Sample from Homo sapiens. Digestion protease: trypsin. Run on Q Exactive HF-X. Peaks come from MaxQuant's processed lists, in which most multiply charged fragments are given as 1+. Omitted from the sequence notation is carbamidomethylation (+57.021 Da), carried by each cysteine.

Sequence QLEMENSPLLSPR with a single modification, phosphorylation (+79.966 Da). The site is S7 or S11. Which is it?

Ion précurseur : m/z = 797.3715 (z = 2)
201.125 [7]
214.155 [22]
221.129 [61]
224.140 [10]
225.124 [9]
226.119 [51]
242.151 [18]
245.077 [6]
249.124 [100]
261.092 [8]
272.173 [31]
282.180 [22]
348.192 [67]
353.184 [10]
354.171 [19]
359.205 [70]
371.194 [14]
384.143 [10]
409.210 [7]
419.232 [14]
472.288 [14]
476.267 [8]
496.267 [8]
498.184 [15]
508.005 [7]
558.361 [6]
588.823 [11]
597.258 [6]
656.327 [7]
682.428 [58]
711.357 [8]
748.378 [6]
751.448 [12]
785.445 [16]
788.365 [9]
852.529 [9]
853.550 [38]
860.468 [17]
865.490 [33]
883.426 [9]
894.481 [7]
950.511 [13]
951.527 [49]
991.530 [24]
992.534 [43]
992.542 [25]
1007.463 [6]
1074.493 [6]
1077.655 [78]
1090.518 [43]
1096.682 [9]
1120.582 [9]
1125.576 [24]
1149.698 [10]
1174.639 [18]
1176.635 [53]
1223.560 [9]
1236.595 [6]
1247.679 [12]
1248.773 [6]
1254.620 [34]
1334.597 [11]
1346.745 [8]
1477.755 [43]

When tested against y3 at 359.205, y4 at 472.288 and y6 at 682.428, the placement at S7 holds and the placement at S11 does not. Site = S7; peptide = QLEMENS(ph)PLLSPR.

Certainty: very strong
Explained peaks: {"y3": 359.205, "y6": 682.428, "y11-H3PO4": 1254.620, "y8-H3PO4": 865.490, "y2": 272.173, "y10-H3PO4": 1125.576, "a2": 214.155, "b3-NH3": 354.171, "b2": 242.151, "y4": 472.288, "b3": 371.194, "y7-H3PO4": 751.448, "y11-H2O": 1334.597, "b2-H2O": 224.140, "b3-H2O": 353.184, "b2-NH3": 225.124, "p-H2O^2+": 788.365, "y10": 1223.560, "p-H3PO4^2+": 748.378, "y9-H2O": 1074.493}